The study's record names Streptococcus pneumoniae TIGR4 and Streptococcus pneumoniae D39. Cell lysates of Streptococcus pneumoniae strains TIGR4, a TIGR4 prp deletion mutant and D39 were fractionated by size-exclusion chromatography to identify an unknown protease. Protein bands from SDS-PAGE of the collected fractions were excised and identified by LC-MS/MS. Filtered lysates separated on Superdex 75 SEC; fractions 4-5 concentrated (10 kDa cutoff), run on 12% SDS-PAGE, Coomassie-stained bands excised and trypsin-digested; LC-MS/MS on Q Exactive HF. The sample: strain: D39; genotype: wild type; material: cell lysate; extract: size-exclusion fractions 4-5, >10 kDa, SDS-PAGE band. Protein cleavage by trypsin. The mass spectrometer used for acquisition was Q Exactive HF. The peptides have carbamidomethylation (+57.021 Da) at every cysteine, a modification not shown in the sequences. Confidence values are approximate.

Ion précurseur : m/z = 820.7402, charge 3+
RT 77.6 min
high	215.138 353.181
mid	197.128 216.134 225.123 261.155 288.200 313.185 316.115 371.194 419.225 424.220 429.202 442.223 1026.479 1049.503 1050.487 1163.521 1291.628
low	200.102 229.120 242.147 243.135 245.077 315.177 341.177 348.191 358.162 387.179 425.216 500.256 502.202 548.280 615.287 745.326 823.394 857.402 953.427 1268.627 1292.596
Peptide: ELQAIIDEAWKNPEFQEASKN (0.99)
Formula: C109H166N28O37; Calculated monoisotopic mass: 2459.1969 Da; Precursor error: +0.8 ppm; Share of listed intensity explained: 65%; Bonds covered: 10 of 20; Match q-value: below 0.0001; Taxon: Streptococcus pneumoniae; Neutral mass: 2459.199 Da; Order not fixed by the main ion series: E1-L2, I5-W10, P13-E14, F15-E17, K20-N21
Fragment annotation:
mz,ion
200.102,int. QA
215.138,a2
216.134,int. SK
225.123,b2-18
229.120,int. ID
243.135,b2
245.077,int. DE
261.155,y2
313.185,int. LQA
316.115,int. DEA
348.191,y3
353.181,b3-18
358.162,int. IDE
371.194,b3
419.225,y4
424.220,b4-18
442.223,b4
823.394,y7
1049.503,y9
1163.521,y10
1291.628,y11